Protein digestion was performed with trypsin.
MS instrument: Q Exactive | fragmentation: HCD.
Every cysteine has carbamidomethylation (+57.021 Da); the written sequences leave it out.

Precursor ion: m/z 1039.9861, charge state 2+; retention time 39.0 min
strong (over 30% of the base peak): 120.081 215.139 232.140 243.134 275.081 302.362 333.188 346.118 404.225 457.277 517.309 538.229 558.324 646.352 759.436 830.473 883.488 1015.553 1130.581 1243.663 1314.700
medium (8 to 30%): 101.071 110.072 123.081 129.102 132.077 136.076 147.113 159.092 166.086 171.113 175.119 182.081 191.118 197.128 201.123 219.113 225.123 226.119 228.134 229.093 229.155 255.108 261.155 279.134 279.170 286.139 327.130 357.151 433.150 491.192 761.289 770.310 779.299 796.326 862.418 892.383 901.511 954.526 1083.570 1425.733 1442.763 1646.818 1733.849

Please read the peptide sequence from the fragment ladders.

Precursor: m/z 1039.9861; charge: 2+; neutral mass: 2077.958 Da.

y-ion ladder, read starting at the C-terminus, from H2O plus a proton (19.018):
y1 175.119: +156.101 = R
y2 232.140: +57.021 = G
y3 333.188: +101.048 = T
y4 404.225: +71.037 = A
y5 517.309: +113.084 = L/I
y6 646.352: +129.043 = a mass that would fit E
y7 759.436: +113.084 = L/I
y8 830.473: +71.037 = A
y9 901.511: +71.038 = A
y10 1015.553: +114.042 = N
y11 1130.581: +115.028 = D
y12 1243.663: +113.082 = L/I
y13 1314.700: +71.037 = A
y14 1442.763: +128.063 = Q
y16 1646.818: +204.055 = a mass that would fit G + M(+15.99)
y17 1733.849: +87.031 = S
Interval from the last y ion to the full peptide (MH+): 345.12 = residues left unassigned

b series read N-terminus first; origin at a proton (1.007):
b2 275.081: +274.074 = a mass that would fit C(+57.02) + N
b3 346.118: +71.037 = A
b4 433.150: +87.032 = S

Combined: [274.074]AS[204.055]QALDNAAL[129.043]LATGR. These steps give only the mass of each gap. Any L could be I.

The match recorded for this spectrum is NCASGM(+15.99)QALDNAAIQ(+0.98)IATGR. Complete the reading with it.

The gap of 274.074 is NC(+57.02), calculated 274.074.
The gap of 204.055 is GM(+15.99), calculated 204.057.
The gap of 129.043 is Q(+0.98), calculated 129.043.
Its calculated mass is 2077.952 Da, and the precursor gives 2077.958.

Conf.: 0.99
Assignments: 101.071 imm Q, 175.119 y_1, 215.139 int(IQ(+0.98)-CO), 232.140 y_2, 243.134 int(IQ(+0.98)), 275.081 b_2, 333.188 y_3, 346.118 b_3, 404.225 y_4, 433.150 b_4, 517.309 y_5, 646.352 y_6, 759.436 y_7, 830.473 y_8, 901.511 y_9, 1015.553 y_10, 1130.581 y_11, 1243.663 y_12, 1314.700 y_13, 1425.733 y_14-NH3, 1442.763 y_14, 1646.818 y_16, 1733.849 y_17